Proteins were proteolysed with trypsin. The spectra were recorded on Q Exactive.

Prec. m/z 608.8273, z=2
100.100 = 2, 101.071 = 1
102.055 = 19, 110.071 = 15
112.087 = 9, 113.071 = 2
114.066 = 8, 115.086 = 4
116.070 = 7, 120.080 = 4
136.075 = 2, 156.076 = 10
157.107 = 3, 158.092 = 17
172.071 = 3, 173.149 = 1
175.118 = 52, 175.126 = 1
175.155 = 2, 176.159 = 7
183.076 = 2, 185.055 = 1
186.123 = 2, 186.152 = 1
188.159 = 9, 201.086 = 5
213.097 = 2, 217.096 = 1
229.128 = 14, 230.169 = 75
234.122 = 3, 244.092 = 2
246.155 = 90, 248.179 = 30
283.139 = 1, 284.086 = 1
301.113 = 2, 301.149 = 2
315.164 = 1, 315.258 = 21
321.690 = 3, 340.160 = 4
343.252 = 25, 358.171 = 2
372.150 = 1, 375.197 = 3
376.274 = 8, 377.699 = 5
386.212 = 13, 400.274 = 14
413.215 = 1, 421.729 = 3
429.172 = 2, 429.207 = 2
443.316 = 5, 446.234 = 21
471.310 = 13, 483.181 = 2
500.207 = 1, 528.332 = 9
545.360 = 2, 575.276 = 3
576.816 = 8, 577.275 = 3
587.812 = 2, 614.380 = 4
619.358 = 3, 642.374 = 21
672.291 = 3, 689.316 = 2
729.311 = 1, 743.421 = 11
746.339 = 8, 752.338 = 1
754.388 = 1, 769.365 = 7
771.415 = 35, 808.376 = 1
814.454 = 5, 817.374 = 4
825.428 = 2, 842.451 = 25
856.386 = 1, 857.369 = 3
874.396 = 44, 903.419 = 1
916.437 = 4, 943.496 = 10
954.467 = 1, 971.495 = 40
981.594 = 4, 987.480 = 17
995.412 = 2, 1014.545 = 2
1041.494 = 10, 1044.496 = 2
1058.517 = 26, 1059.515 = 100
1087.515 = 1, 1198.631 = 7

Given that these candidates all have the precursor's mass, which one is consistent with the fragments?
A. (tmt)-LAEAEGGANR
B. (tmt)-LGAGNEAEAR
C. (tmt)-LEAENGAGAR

B, namely (tmt)-LGAGNEAEAR. b and y ions matched: 5 for A, 17 for B and 5 for C.

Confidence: 99%
Marked peaks:
- imm(E), 102.06
- imm(R-NH3), 112.09
- y1-H2O, 157.11
- y1-NH3, 158.09
- int(GN), 172.07
- y1, 175.12
- int(EA-H2O), 183.08
- int(EA), 201.09
- y2-NH3, 229.13
- cleaved tag, 230.17
- int(NE), 244.09
- y2, 246.16
- int(GNE), 301.11
- a1, 315.26
- b1, 343.25
- y3-NH3, 358.17
- int(AGNE), 372.15
- y3, 375.20
- b2, 400.27
- y4-NH3, 429.21
- a3, 443.32
- y4, 446.23
- b3, 471.31
- b4, 528.33
- y5, 575.28
- a5, 614.38
- b5, 642.37
- y6-NH3, 672.29
- y6, 689.32
- y7-NH3, 729.31
- a6, 743.42
- y7, 746.34
- b6-NH3, 754.39
- b6, 771.42
- a7, 814.45
- y8, 817.37
- b7-NH3, 825.43
- b7, 842.45
- y9-H2O, 856.39
- y9-NH3, 857.37
- y9, 874.40
- a8, 943.50
- b8-NH3, 954.47
- b8, 971.50